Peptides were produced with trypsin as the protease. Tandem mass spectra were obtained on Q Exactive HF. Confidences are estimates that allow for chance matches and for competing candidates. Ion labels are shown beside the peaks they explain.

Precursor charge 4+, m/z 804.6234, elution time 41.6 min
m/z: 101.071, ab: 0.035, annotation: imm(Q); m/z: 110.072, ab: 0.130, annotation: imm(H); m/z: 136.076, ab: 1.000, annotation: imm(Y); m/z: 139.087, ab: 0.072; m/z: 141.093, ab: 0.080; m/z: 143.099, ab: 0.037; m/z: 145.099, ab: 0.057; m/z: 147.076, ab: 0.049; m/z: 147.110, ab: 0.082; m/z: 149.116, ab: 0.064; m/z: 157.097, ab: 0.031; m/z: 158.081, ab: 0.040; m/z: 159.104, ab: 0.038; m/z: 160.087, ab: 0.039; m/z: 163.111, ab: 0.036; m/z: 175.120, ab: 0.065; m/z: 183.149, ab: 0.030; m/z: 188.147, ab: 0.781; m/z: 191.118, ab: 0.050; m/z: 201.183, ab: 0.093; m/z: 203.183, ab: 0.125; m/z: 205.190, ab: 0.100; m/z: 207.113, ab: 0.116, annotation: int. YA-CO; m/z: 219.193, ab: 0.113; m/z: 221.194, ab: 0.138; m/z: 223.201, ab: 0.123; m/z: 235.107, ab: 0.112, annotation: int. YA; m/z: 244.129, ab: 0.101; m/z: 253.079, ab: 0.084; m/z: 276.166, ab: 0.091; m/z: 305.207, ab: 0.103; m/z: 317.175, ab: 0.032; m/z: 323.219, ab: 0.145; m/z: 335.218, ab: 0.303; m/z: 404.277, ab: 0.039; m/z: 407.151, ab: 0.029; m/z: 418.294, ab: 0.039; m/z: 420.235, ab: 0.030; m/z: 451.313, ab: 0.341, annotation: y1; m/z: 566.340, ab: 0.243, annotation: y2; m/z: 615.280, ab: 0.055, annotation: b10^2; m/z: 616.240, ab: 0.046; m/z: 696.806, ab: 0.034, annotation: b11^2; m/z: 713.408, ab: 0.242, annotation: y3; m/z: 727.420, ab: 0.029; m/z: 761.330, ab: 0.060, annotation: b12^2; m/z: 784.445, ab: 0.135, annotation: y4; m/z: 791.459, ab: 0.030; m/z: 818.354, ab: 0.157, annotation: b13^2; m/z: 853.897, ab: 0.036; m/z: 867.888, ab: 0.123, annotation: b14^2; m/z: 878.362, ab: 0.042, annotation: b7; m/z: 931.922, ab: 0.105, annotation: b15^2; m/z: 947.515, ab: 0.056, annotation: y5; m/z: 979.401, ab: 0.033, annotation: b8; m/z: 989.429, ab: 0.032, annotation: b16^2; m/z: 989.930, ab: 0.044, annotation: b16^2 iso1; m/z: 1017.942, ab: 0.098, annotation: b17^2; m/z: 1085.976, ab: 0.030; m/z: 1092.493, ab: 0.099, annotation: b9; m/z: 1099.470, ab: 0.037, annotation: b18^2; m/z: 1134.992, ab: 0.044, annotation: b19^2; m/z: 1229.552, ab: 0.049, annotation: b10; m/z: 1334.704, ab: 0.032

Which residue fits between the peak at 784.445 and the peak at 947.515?
The residue mass of tyrosine (Y) is 163.063, which matches the gap of 163.070.

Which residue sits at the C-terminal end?
That is lysine (K).

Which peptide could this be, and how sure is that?
1) NDRDDYVTIHYENVQDGYAYAFDK[iTRAQ8plex] (confidence 99%)

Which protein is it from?
Metalloendopeptidase (C7M84_020532, A0A3R7QAF3), residues 166 to 189.

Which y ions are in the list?
y1, y2, y3, y4 and y5.

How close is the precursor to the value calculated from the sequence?
A theoretical m/z of 804.6269 puts the error at -4.4 ppm.

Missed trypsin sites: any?
Missed cleavage count: 1; located after R3.